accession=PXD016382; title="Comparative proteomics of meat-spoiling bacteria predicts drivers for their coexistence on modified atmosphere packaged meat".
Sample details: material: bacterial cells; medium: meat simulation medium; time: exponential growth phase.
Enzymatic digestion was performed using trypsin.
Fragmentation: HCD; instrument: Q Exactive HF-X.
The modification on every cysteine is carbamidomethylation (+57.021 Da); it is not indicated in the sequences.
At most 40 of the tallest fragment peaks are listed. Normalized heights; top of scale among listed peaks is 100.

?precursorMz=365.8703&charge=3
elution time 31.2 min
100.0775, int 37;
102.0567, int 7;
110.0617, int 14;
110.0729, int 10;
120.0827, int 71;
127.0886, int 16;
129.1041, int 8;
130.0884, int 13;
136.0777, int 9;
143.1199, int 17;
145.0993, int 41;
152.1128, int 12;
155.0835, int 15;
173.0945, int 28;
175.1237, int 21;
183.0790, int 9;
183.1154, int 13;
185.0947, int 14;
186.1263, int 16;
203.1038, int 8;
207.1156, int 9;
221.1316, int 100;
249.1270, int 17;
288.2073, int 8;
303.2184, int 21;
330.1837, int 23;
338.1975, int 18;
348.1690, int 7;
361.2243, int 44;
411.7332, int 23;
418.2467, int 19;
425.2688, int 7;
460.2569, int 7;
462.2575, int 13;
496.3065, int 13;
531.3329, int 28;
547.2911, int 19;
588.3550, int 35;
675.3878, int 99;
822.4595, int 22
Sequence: ATTFSGLDRK
Estimated confidence: secure
Modified residues: none
Formula: C47H78N14O16
Theoretical neutral mass: 1094.5720 Da
Matched intensity: 66%
Bonds covered: 7 of 9
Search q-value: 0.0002
Precursor neutral mass: 1094.589 Da
Fragment matches:
100.0775, int 37 (n/a);
102.0567, int 7 (n/a);
110.0617, int 14 (n/a);
110.0729, int 10 (n/a);
120.0827, int 71 (Imm-F);
127.0886, int 16 (n/a);
129.1041, int 8 (y1-H2O);
130.0884, int 13 (y1-NH3);
136.0777, int 9 (n/a);
143.1199, int 17 (n/a);
145.0993, int 41 (a2);
152.1128, int 12 (y2++);
155.0835, int 15 (b2-H2O);
173.0945, int 28 (b2);
175.1237, int 21 (n/a);
183.0790, int 9 (n/a);
183.1154, int 13 (n/a);
185.0947, int 14 (int. TT-H2O);
186.1263, int 16 (n/a);
203.1038, int 8 (int. TT);
207.1156, int 9 (n/a);
221.1316, int 100 (int. TF-CO);
249.1270, int 17 (int. TF);
288.2073, int 8 (n/a);
303.2184, int 21 (y2);
330.1837, int 23 (n/a);
338.1975, int 18 (y6++);
348.1690, int 7 (n/a);
361.2243, int 44 (n/a);
411.7332, int 23 (y7++);
418.2467, int 19 (y3);
425.2688, int 7 (n/a);
460.2569, int 7 (n/a);
462.2575, int 13 (y8++);
496.3065, int 13 (n/a);
531.3329, int 28 (y4);
547.2911, int 19 (n/a);
588.3550, int 35 (y5);
675.3878, int 99 (y6);
822.4595, int 22 (y7)